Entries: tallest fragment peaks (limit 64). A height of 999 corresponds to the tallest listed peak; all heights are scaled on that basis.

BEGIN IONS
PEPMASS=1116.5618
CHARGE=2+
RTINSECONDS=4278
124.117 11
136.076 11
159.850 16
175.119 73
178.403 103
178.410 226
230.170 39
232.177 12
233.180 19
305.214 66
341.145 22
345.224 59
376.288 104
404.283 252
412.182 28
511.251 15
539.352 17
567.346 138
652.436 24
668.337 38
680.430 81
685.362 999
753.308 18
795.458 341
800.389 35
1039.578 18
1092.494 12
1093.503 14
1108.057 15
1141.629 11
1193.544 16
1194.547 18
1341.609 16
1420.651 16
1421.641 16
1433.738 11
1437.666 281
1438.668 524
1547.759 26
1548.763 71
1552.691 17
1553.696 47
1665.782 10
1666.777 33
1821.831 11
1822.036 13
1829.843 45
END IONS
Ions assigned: 685.362: y(6) | 795.458: b(4) | 1437.666: y(12) | 404.283: b(1) | 567.346: b(2) | 376.288: a(1) | 680.430: b(3) | 175.119: y(1) | 305.214: tag ion | 345.224: y(3) | 668.337: y(6)-NH3 | 800.389: y(7) | 412.182: internal PNEA | 1547.759: b(10) | 652.436: a(3) | 341.145: internal PNE | 753.308: internal PFTYED | 1194.547: y(10)+i | 1039.578: b(6) | 1552.691: y(13) | 539.352: a(2) | 1193.544: y(10) | 1420.651: y(12)-NH3 | 1108.057: precursor-NH3(2+) | 511.251: internal PNEAV | 1093.503: y(9)+i | 1092.494: y(9) | 136.076: immonium Y | 1665.782: y(14)
Peptide call: [TMTpro]-VYIDPFTYEDPNEAVR - confident
Modifications: a TMTpro tag on the N-terminus
Formula: C96[13C]7H151N21[15N]2O32
Theoretical neutral mass: 2231.1071 Da
Matched intensity: 69%
Cleavages seen: 10 of 15
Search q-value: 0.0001
Measured neutral mass: 2231.109 Da
Order not shown by the fragments: P5-F6, Y8-E9, P11-E13, A14-V15

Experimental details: The sample was sourced from Homo sapiens. Protease: trypsin. Instrument: Orbitrap Fusion Lumos; fragmentation: HCD.